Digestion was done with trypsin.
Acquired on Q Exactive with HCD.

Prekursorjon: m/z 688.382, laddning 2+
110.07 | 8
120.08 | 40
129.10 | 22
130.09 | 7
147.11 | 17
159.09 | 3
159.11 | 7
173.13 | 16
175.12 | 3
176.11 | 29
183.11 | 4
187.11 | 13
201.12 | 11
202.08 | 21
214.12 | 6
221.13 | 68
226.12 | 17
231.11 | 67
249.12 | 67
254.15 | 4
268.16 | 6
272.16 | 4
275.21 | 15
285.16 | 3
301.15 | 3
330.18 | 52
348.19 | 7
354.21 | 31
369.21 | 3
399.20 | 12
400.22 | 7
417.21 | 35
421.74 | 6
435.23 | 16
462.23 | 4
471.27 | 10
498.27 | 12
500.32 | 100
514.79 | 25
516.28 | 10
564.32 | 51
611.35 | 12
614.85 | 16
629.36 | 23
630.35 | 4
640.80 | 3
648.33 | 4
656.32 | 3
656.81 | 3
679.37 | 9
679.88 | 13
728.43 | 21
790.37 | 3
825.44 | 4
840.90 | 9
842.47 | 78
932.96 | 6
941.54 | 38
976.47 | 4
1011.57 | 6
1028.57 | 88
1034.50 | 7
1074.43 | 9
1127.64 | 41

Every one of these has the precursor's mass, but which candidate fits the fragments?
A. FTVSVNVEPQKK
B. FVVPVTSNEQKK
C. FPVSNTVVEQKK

FTVSVNVEPQKK, candidate A. b and y ions matched to peaks: 18 for A, 3 for B and 3 for C.

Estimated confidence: 99%
Ions assigned: 147.11 is y1; 275.21 is y2; 500.32 is y4; 629.36 is y5; 728.43 is y6; 842.47 is y7; 421.74 is y7^2; 941.54 is y8; 471.27 is y8^2; 1028.57 is y9; 514.79 is y9^2; 1127.64 is y10; 564.32 is y10^2; 614.85 is y11^2; 249.12 is b2; 348.19 is b3; 435.23 is b4; 648.33 is b6; 129.10 is y1-H2O; 130.09 is y1-NH3; 611.35 is y5-H2O; 825.44 is y7-NH3; 231.11 is b2-H2O; 330.18 is b3-H2O; 417.21 is b4-H2O; 516.28 is b5-H2O; 221.13 is a2; 679.37 is parent-H2O^2; 159.11 is int VS-CO; 173.13 is int TV-CO; 183.11 is int TV-H2O; 187.11 is int VS; 201.12 is int TV; 214.12 is int VN; 226.12 is int PQ; 301.15 is int SVN; 354.21 is int PQK; 120.08 is F immonium